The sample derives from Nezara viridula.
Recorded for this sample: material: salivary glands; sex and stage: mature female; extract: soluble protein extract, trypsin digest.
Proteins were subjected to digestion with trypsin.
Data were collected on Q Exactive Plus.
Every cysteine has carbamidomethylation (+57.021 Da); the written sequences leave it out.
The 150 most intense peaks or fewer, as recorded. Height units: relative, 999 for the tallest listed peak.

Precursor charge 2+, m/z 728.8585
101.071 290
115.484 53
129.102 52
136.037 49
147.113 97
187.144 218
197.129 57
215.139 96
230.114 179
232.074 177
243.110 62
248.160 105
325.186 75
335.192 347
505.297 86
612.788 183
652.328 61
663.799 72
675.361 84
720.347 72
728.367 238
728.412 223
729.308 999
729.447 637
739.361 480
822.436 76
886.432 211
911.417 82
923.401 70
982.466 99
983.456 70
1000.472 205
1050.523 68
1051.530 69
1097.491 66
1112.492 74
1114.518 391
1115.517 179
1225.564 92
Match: LTQNNFSM[Oxidation]GLSTK 0.99
Elemental formula: C61H101N17O22S | Monoisotopic mass: 1455.7028 Da | Mass error: -0.2 ppm | Share of listed intensity explained: 60% | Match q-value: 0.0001 | Organism: Nezara viridula | Order not shown by the fragments: L1-T2, G9-L10
Assigned peaks:
739.36  y7
1114.52  y10
335.19  y3
101.07  immonium Q
187.14  a2
886.43  y8
1000.47  y9
612.79  y11-H2O(2+)
1115.52  y10 isotope
230.11  internal-TQ
248.16  y2
982.47  y9-H2O
147.11  y1
215.14  b2
505.30  y5
675.36  y7-CH4SO
822.44  y8-CH4SO
325.19  b3-H2O
720.35  p-NH3(2+)
663.80  y12-NH3(2+)
983.46  y9-NH3
1051.53  y10-CH4SO isotope
1050.52  y10-CH4SO
1097.49  y10-NH3
243.11  internal-QN
652.33  y6
197.13  b2-H2O
129.10  y1-H2O